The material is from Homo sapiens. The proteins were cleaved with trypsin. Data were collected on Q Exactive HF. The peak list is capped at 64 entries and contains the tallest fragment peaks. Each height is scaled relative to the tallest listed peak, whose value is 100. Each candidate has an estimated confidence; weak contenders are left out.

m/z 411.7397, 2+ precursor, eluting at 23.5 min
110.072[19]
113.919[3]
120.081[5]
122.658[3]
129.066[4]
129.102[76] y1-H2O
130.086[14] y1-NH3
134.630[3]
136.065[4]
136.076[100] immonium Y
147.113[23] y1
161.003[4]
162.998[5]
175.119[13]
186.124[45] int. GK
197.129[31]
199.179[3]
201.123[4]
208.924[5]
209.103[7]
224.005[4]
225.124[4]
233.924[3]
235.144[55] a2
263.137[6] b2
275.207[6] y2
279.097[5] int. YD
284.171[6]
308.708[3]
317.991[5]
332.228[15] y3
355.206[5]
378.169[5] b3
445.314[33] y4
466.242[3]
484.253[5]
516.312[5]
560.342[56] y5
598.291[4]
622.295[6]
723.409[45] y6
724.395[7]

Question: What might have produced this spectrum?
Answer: VYDLGKK (prob. 0.99)

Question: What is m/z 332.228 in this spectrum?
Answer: That's y3 at m/z 332.228, in other words the last 3 residues (GKK), charge 1+.